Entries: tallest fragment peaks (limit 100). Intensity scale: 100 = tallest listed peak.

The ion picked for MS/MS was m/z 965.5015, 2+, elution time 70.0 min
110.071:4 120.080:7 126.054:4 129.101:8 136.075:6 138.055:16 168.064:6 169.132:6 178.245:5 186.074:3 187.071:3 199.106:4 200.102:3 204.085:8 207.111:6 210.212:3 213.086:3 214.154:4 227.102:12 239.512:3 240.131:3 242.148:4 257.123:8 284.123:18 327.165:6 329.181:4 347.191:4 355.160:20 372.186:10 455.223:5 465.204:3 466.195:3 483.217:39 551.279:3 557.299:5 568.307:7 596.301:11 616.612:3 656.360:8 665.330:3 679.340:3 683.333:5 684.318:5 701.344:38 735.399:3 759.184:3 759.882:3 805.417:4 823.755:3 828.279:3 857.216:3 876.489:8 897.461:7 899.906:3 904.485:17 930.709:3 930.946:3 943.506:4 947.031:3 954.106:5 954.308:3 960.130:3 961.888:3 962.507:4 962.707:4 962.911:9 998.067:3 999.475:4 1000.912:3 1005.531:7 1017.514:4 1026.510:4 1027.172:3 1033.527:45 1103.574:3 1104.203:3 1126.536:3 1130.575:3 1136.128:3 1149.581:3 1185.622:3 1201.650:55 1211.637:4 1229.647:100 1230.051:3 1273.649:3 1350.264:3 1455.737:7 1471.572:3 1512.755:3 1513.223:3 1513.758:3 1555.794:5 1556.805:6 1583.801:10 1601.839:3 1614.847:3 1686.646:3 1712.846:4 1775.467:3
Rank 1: RLTGEFTVEPVPEGAQLS (99%)
Monoisotopic mass: 1928.9844 Da
Mass error: +2.1 ppm
Share of listed intensity explained: 61%
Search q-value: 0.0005
Species: Homo sapiens
Residues the ladder does not order: R1-E5, F6-T7, P12-E13, Q16-S18
Peak annotations:
b11: 1229.647
a11: 1201.650
b9: 1033.527
int. PEGAQ: 483.217
y7: 701.344
int. PEGA: 355.160
int. PEG: 284.123
b8: 904.485
int. PEGAQL: 596.301
b15: 1583.801
a8: 876.489
int. GAQ: 257.123
y9: 897.461
b13: 1455.737
a9: 1005.531
Imm-F: 120.080
a15 isotope: 1556.805
y7-H2O: 683.333
a15: 1555.794
b5: 557.299
y7-NH3: 684.318
y10: 1026.510
y3-H2O: 329.181
b11-H2O: 1211.637
y3: 347.191
b7: 805.417
int. PVPEGA: 551.279
b10: 1130.575
b14 isotope: 1513.758
b14: 1512.755

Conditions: The sample originates from Homo sapiens. Conditions of this sample: material: tumor tissue; clinical group: clear cell renal cell carcinoma; extract: HLA class II peptides (Tü39 and L243 immunoprecipitation). Sample preparation did not include digestion with a protease. The fragmentation method was HCD, and the measurements were made on LTQ Orbitrap.